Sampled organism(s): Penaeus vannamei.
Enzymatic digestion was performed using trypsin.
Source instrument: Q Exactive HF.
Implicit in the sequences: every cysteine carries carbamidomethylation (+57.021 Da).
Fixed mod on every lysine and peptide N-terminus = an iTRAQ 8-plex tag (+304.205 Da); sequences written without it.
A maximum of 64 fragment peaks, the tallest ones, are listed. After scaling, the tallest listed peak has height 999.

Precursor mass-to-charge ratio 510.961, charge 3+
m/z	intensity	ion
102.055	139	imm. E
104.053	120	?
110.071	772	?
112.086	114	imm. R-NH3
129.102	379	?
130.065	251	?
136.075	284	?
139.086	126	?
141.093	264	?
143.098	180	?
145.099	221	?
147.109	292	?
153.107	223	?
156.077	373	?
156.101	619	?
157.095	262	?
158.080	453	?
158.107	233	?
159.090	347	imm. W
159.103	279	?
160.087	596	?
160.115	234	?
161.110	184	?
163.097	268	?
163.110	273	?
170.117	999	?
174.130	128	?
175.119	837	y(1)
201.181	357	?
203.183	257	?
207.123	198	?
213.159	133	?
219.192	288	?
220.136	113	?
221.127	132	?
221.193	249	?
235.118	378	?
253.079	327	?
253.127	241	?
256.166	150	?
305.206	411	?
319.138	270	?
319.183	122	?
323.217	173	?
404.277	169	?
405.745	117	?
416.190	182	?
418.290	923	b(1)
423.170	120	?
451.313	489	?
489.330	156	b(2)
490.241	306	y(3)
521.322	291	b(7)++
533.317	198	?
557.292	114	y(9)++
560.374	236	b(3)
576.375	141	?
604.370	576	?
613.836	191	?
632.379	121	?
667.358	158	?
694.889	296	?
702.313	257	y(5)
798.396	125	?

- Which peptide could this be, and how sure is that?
  IAALRPDWER, probability 0.98

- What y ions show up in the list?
  y1, y3, y5 and y9.

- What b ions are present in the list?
  b1, b2, b3 and b7.

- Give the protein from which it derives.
  Putative microtubule-actin cross-linking factor 1 isoform X7 (C7M84_001425, A0A423TTQ8), residues 411 to 420.

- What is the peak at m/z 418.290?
  The m/z 418.290 peak is b(1), meaning the first residue (I), charge 1+.